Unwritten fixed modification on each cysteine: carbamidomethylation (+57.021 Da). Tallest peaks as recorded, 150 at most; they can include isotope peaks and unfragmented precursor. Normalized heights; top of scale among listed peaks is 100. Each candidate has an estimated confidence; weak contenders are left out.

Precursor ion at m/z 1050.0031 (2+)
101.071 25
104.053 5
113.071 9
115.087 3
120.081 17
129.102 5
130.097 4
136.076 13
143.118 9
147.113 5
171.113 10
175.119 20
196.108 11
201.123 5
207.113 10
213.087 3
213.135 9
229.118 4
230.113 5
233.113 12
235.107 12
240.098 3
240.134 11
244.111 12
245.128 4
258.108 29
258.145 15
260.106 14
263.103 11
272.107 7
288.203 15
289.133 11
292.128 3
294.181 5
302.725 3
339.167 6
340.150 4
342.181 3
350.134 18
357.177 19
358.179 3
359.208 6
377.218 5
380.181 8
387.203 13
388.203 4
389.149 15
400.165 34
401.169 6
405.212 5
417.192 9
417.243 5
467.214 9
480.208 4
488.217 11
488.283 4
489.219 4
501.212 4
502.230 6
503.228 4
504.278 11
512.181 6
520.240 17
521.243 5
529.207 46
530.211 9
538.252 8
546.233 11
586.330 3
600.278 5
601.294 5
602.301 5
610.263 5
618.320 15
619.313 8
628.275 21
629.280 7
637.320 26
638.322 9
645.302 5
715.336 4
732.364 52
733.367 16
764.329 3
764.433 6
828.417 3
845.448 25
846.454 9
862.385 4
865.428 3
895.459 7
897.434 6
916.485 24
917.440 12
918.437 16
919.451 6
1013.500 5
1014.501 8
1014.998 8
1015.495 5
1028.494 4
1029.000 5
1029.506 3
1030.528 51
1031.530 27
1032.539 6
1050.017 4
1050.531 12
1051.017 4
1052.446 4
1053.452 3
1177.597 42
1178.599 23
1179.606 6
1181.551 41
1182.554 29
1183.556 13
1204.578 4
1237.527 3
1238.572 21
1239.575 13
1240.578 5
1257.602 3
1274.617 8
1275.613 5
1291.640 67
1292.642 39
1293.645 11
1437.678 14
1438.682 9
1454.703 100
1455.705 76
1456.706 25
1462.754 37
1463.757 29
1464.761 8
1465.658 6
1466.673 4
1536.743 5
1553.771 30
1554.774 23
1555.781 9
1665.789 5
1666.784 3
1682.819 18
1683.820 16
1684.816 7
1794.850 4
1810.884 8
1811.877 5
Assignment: R[Deamidated]MQEVYNFNAINNSEIR
Assignment confidence: confident
Molecular formula: C89H139N27O30S
Calculated mass: 2097.9902 Da
Precursor error: +0.7 ppm
Species: Homo sapiens
Residues the ladder does not order: R1-M2
Fragment assignments: 101.07 -> immonium Q, 104.05 -> immonium M, 120.08 -> immonium F, 130.10 -> a1, 136.08 -> immonium Y, 175.12 -> y1, 201.12 -> int(EV-28), 229.12 -> int(EV), 230.11 -> int(QE-28), 240.10 -> int(QE-18), 258.11 -> int(QE), 260.11 -> int(MQ), 272.11 -> b2-17, 288.20 -> y2, 289.13 -> b2, 339.17 -> int(QEV-18), 357.18 -> int(QEV), 358.18 -> int(QEV) iso1, 389.15 -> int(MQE), 400.17 -> b3-17, 401.17 -> b3-17 iso1, 417.19 -> b3, 417.24 -> y3, 488.22 -> int(MQEV), 489.22 -> int(MQEV) iso1, 504.28 -> y4, 520.24 -> int(QEVY), 521.24 -> int(QEVY) iso1, 529.21 -> b4-17, 530.21 -> b4-17 iso1, 546.23 -> b4, 601.29 -> y5-17, 618.32 -> y5, 628.28 -> b5-17, 629.28 -> b5-17 iso1, 637.32 -> y11-18^2, 645.30 -> b5, 715.34 -> y6-17, 732.36 -> y6, 733.37 -> y6 iso1, 828.42 -> y7-17, 845.45 -> y7, 846.45 -> y7 iso1, 897.43 -> y15-17^2, 916.49 -> y8, 1013.50 -> y9-17, 1030.53 -> y9, 1031.53 -> y9 iso1, 1032.54 -> y9 iso2, 1052.45 -> b8-17, 1053.45 -> b8-17 iso1, 1177.60 -> y10, 1178.60 -> y10 iso1, 1179.61 -> y10 iso2, 1237.53 -> b10-17, 1274.62 -> y11-17, 1275.61 -> y11-17 iso1, 1291.64 -> y11, 1292.64 -> y11 iso1, 1293.65 -> y11 iso2, 1437.68 -> y12-17, 1438.68 -> y12-17 iso1, 1454.70 -> y12, 1455.71 -> y12 iso1, 1456.71 -> y12 iso2, 1536.74 -> y13-17, 1553.77 -> y13, 1554.77 -> y13 iso1, 1555.78 -> y13 iso2, 1665.79 -> y14-17, 1666.78 -> y14-17 iso1, 1682.82 -> y14, 1683.82 -> y14 iso1, 1684.82 -> y14 iso2, 1810.88 -> y15, 1811.88 -> y15 iso1

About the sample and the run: Sampled organism(s): Homo sapiens. Sample conditions: material: saliva; clinical group: healthy; fraction: 5. The protease used was trypsin. The technique used to fragment the peptides was HCD.